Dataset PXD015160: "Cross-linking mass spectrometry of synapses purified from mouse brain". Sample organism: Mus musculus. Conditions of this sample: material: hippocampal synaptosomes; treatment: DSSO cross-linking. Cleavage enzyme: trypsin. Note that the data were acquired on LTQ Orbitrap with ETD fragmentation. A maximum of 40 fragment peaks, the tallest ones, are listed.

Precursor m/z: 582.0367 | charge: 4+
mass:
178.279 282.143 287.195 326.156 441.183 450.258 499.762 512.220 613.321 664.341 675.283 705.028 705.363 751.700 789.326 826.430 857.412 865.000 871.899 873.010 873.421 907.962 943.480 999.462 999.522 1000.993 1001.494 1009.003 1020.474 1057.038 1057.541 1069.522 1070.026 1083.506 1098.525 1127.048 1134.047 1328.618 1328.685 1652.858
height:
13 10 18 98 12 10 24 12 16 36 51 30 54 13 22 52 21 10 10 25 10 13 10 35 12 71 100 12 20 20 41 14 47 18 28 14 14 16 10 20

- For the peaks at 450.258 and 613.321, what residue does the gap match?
  A residue mass of 163.063, that of tyrosine (Y), matches the observed gap of 163.063.

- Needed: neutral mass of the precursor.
  With 1.00728 as the proton mass, (m/z − 1.00728) × 4 = 2324.118 Da.

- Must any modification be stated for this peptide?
  Negative.

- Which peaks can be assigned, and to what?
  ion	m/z
z2+ +RK	287.195
z3+ +Y	450.258
z4+ +Y	613.321
z8++	499.762
z11++ +SLE	664.341
z14++ +NIP	826.430
z15++ +Y	907.962
z16++ +A	943.480
z17++ +D	1000.993
z18++ +H	1069.522
c3+ +GNH	326.156
c4+ +D	441.183
c5+ +A	512.220
c6+ +Y	675.283
c7+ +N	789.326
c9+ +IP	999.462
c12+ +SLE	1328.618
c16++	857.412
c18++ +YY	1020.474
c19++ +R	1098.525
z8+H+	999.522
z11+H+	1328.685
z14+H+	1652.858
z17++ 13C	1001.494

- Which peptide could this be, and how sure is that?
  GNHDAYNIPSLESIANYYRK, 99%

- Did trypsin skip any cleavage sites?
  Missed sites: 1, after R19.